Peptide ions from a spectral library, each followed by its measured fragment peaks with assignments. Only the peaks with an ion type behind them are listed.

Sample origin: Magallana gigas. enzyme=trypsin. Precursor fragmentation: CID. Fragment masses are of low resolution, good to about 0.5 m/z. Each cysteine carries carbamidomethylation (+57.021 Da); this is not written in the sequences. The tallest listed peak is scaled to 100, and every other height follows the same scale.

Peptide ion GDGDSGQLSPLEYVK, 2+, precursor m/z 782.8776
409.23	13	y3
538.23	13	y4
599.18	11	b7-H2O
730.27	35	b8
748.25	92	y6
749.30	22	y6 M+1
774.05	100	prec-H2O²⁺
799.31	9	b9-H2O
817.33	16	b9
818.33	10	b9 M+1
835.46	99	y7
836.41	38	y7 M+1
948.44	48	y8
949.48	18	y8 M+1
1009.36	62	b11-H2O
1010.29	19	b11-H2O M+1
1076.53	11	y9
1133.51	19	y10
1156.44	9	b12
1220.57	9	y11
1418.54	11	b14
Assignment confidence: 0.99

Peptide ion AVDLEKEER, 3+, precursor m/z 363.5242
143.10	7	a2
171.10	6	b2
402.43	3	y6²⁺
459.93	100	y7²⁺
509.44	6	y8²⁺
Assignment confidence: 0.99